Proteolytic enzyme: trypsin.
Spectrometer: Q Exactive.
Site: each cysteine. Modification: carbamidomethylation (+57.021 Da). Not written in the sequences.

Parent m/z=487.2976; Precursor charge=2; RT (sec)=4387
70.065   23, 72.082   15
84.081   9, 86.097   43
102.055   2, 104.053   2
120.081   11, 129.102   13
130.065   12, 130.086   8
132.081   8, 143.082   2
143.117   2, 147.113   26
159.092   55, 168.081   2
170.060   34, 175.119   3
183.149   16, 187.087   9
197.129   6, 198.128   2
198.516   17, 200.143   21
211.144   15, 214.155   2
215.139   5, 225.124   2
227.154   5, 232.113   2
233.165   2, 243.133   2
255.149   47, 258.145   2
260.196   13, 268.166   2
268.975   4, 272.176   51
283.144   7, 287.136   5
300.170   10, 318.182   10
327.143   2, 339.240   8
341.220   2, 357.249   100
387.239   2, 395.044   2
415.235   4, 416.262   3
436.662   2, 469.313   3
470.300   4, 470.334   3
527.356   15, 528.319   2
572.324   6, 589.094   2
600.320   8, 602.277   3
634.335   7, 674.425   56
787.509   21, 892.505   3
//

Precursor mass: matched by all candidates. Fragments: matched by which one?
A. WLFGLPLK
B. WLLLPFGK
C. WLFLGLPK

Option: A; peptide: WLFGLPLK. Matched ions (b and y): 8 for A, 4 for B and 6 for C.

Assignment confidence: near certain
Ions assigned: 70.07 [imm. P], 84.08 [imm. K-17], 86.10 [imm. L/I], 120.08 [imm. F], 129.10 [y1-18], 130.09 [y1-17], 147.11 [y1], 159.09 [imm. W], 183.15 [int LP-28], 211.14 [int LP], 227.15 [y4-17^2], 260.20 [y2], 268.17 [int GLP], 272.18 [a2], 300.17 [b2], 318.18 [int LFG], 339.24 [y3-18], 357.25 [y3], 415.24 [int FGLP], 470.33 [y4], 527.36 [y5], 674.43 [y6], 787.51 [y7]